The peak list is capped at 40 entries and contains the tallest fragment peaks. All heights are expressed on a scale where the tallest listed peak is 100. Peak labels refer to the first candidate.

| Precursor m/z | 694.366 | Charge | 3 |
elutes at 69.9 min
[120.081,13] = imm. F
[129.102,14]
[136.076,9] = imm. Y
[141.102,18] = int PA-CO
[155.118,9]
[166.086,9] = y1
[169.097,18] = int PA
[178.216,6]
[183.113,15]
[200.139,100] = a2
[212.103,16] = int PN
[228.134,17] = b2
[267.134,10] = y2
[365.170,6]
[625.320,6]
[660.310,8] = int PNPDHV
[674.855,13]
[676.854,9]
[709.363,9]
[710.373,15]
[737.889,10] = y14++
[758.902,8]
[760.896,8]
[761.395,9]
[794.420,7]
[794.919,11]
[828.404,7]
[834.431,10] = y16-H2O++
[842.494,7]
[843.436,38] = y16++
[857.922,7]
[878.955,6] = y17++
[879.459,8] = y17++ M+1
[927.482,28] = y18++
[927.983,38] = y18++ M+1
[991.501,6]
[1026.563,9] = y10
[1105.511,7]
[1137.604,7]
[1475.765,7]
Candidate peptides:
* NLPAPNPDHVGGYKLAVATF - 0.90
Mods: none; Molecular formula: C96H145N25O27; Protein's organism: Homo sapiens; Measured neutral mass: 2080.076 Da; Residues whose order the peaks leave open: N1-L2, P5-N6, P7-V10, G11-A18

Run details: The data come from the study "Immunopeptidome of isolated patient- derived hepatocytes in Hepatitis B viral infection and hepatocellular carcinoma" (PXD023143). Species: Homo sapiens. Sample details: extract: HLA-I bound peptides (immunoprecipitation). The samples were not digested with a protease. The instrument was Orbitrap Fusion Lumos, and the fragmentation method was HCD.